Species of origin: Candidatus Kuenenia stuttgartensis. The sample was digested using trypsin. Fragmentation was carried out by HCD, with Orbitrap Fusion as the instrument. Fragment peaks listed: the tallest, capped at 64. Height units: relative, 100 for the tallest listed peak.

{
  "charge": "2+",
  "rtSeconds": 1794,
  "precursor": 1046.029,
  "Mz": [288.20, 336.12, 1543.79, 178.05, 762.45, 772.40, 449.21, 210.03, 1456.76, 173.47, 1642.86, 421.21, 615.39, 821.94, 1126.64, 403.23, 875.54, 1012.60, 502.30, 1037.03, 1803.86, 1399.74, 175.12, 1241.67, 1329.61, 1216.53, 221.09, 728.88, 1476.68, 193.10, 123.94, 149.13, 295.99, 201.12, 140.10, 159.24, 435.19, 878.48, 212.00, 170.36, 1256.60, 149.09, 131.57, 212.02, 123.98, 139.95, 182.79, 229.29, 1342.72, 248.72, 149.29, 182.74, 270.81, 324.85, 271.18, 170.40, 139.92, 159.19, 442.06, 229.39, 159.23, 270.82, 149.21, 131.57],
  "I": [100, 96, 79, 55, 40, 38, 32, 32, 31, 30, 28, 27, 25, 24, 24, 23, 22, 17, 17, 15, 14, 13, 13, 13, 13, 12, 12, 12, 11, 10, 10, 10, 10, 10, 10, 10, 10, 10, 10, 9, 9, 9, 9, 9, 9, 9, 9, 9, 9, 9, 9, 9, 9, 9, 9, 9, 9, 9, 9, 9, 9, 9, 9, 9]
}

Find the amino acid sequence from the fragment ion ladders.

The neutral mass is 2090.043 Da for the 2+ precursor at m/z 1046.029.

y series, C-terminal residue first, counted from water plus a proton (19.018):
y1 175.12: +156.10 = R
y2 288.20: +113.08 = L/I
y3 403.23: +115.03 = D
y4 502.30: +99.07 = V
y5 615.39: +113.09 = L/I
y6 762.45: +147.06 = F
y7 875.54: +113.09 = L/I
y8 1012.60: +137.06 = H
y9 1126.64: +114.04 = N
y10 1241.67: +115.03 = D
y11 1342.72: +101.05 = T
y12 1399.74: +57.02 = G
y13 1456.76: +57.02 = G
y14 1543.79: +87.03 = S
y15 1642.86: +99.07 = V
From: last y ion; to: whole peptide (MH+); difference: 448.19 = a gap, left open

Here is the b series, read from the N-terminus and starting from a proton (1.007):
b2 221.09: +220.08 = a gap that could be G + Y
b3 336.12: +115.03 = D
b4 449.21: +113.09 = L/I
b(n) 1216.53: +767.32 = a gap, left open
b(n) 1329.61: +113.08 = L/I
b(n) 1476.68: +147.07 = F
b(n) 1803.86: +327.18 = a gap, left open
Subtracting water and the last b ion from MH+: 269.18 = a gap that could be L/I + R

Reading, N- to C-terminus: [220.08]DLVSGGTDNHLFLVDLR (unresolved stretches are given as masses). L is written for L/I.

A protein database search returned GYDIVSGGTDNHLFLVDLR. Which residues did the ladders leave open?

The gap of 220.08 is GY, calculated 220.085.
Whole peptide: calculated 2090.043 Da, measured 2090.043.

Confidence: very strong, 99%
Assigned peaks: 288.20 (y2) | 336.12 (b3) | 1543.79 (y14) | 762.45 (y6) | 772.40 (y14(2+)) | 449.21 (b4) | 1456.76 (y13) | 1642.86 (y15) | 421.21 (a4) | 615.39 (y5) | 821.94 (y15(2+)) | 1126.64 (y9) | 403.23 (y3) | 875.54 (y7) | 1012.60 (y8) | 502.30 (y4) | 1037.03 (precursor-18(2+)) | 1803.86 (b17) | 1399.74 (y12) | 175.12 (y1) | 1241.67 (y10) | 1329.61 (b13) | 1216.53 (b12) | 221.09 (b2) | 728.88 (y13(2+)) | 1476.68 (b14) | 193.10 (a2) | 878.48 (y16(2+)) | 1342.72 (y11) | 271.18 (y2-17)